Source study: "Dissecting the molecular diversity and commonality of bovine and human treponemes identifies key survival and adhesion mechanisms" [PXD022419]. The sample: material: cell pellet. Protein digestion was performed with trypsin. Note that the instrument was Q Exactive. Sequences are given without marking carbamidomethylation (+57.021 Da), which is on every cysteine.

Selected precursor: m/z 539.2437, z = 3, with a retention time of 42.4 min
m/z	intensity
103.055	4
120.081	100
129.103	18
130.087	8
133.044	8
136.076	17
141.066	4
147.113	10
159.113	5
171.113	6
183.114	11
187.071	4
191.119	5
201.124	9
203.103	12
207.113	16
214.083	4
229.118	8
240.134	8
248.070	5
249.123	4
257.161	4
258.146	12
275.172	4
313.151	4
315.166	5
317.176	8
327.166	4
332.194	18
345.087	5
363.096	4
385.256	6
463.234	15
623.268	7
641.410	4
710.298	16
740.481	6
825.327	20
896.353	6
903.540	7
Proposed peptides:
1) LGSSVEFADSCMGQK (0.99)
Modifications: only the fixed ones; Calculated monoisotopic mass: 1614.7018 Da; Precursor mass error: +4.6 ppm; Explained intensity: 71%; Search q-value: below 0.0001; Protein: Phosphoglycerate kinase (pgk, A0A0B7GTT2); Residues: 104-118; Order not fixed by the main ion series: L1-G2, S4-A8
Peak annotations:
imm. F: 120.081
y7: 825.327
y3: 332.194
y1-H2O: 129.103
y6: 710.298
y4: 463.234
b3: 258.146
y1: 147.113
VE-CO internal: 201.124
imm. C(cam): 133.044
y1-NH3: 130.087
VE internal: 229.118
b3-H2O: 240.134
y5: 623.268
b2: 171.113
DSC-H2O internal: 345.087
SC internal: 248.070
y3-NH3: 315.166
y2-H2O: 257.161
DSC internal: 363.096
b4-H2O: 327.166
AD internal: 187.071
y2: 275.172